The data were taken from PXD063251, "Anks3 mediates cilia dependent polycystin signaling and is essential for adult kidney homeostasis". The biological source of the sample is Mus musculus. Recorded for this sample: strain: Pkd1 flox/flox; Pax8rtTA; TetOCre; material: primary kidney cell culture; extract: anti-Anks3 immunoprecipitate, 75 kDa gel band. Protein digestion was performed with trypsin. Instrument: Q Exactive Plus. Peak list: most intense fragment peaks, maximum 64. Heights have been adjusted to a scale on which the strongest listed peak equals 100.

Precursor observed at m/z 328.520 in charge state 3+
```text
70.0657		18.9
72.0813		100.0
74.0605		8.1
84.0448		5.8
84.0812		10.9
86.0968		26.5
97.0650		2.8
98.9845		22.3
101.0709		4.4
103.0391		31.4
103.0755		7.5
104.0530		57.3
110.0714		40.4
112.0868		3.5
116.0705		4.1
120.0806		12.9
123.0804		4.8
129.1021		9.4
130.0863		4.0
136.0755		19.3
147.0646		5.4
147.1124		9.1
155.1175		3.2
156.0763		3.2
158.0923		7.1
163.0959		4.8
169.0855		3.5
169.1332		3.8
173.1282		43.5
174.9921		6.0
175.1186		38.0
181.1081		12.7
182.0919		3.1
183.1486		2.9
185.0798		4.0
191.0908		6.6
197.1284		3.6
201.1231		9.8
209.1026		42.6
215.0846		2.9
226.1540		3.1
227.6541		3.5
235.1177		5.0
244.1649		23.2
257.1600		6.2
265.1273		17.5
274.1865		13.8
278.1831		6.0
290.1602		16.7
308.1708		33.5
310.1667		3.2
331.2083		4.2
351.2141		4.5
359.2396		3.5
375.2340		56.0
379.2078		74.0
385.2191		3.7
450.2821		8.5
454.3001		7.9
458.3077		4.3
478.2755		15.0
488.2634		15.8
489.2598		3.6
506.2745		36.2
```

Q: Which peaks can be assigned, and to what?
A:
- y1, 175.1186
- y2, 274.1865
- y3, 375.2340
- y4, 506.2745
- b2, 209.1026
- b3, 308.1708
- b4, 379.2078
- b5, 478.2755
- y1-17, 158.0923
- y2-17, 257.1600
- y4-18, 488.2634
- b2-18, 191.0908
- b3-18, 290.1602
- a2, 181.1081
- a4, 351.2141
- a5, 450.2821
- internal TV-28, 173.1282
- internal TV, 201.1231
- immonium V, 72.0813
- immonium T, 74.0605
- immonium M, 104.0530
- immonium H, 110.0714
- immonium R-17, 112.0868

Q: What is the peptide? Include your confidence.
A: HAVAVMTVR
P(correct): 99%
Not ruled out: n/a

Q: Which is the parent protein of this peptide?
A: Serine/threonine-protein kinase RIO1 (Riok1, Q922Q2), residues 370 to 378.

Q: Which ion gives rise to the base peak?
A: m/z 72.0813 is assigned as immonium V, that is, the immonium ion of valine.